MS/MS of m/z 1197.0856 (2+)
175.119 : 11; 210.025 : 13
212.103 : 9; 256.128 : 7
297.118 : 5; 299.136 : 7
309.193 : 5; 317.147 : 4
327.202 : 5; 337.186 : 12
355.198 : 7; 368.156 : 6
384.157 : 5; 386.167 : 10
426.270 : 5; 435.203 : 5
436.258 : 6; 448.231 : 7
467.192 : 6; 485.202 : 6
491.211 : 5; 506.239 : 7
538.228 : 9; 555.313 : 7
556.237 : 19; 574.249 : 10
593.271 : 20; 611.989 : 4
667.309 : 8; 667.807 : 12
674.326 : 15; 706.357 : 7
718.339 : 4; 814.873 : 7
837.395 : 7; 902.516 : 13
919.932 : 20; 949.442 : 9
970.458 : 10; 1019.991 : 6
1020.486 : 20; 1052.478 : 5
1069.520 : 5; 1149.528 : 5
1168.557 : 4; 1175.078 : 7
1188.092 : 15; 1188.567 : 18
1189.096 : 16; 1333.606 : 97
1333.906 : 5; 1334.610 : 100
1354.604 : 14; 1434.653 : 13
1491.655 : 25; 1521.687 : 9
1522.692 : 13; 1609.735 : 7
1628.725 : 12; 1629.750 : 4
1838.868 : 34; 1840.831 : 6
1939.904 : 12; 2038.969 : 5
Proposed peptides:
1. GPTVVTPLHHTNSSQYPESWR (firm, 99%)
PTMs: none | Calculated mass: 2392.1560 Da | Intensity explained: 37% | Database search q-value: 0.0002 | Measured neutral mass: 2392.157 Da | Residues the ladder does not order: G1-T3, P7-L8, T11-S13, S14-Q15, P17-E18, S19-W20
Matched peaks:
- y1, 175.119
- b3, 256.128
- a4, 327.202
- b4-H2O, 337.186
- b4, 355.198
- b5-H2O, 436.258
- y3, 448.231
- b6, 555.313
- y5, 674.326
- b14-NH3^2, 706.357
- y13^2, 814.873
- y6, 837.395
- b9, 902.516
- y15^2, 919.932
- y16^2, 970.458
- y17^2, 1019.991
- y8, 1052.478
- y18^2, 1069.520
- prec-H2O^2, 1188.092
- prec-NH3^2, 1188.567
- y11, 1354.604
- y12, 1491.655
- y13, 1628.725
- y15, 1838.868
- y16, 1939.904
- y17, 2038.969

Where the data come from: Species listed for the study: Leishmania tarentolae and Trypanosoma cruzi cruzi. Proteolysis: trypsin. The instrument was Q Exactive.